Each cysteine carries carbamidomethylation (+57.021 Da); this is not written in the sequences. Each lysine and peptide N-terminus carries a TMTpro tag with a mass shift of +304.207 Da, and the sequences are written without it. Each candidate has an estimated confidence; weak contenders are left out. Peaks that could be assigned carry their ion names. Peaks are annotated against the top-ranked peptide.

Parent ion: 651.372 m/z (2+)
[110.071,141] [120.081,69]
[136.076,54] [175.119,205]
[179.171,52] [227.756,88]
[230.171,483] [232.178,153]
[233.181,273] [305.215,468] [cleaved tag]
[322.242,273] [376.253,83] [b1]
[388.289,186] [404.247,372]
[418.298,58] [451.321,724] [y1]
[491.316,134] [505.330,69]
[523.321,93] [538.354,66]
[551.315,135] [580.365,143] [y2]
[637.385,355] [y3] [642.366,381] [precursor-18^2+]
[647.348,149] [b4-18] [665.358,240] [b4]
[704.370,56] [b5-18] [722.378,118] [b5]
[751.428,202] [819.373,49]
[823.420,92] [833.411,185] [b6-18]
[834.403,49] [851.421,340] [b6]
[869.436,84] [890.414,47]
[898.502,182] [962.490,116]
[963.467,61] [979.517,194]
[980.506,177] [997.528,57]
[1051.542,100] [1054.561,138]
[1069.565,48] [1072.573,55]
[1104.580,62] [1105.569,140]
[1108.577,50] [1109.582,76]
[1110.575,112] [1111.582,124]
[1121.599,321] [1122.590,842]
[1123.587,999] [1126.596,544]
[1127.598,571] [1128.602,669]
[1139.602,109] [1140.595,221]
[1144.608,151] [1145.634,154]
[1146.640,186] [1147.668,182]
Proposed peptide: AAAM[Oxidation]GEK (strong)
Modifications: oxidation on M4
Molecular formula: C43[13C]14H98N10[15N]4O17S
Monoisotopic mass: 1300.7306 Da
Explained intensity: 24%
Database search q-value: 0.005
Protein: Kinase suppressor of Ras 1 (KSR1, Q8IVT5)
Location: 8-14
Protein's organism: Homo sapiens

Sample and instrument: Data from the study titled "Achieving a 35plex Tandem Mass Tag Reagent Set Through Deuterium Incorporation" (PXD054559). Sample from Homo sapiens. Sample conditions: material: cells. Protease: trypsin. Fragment ions were generated by HCD.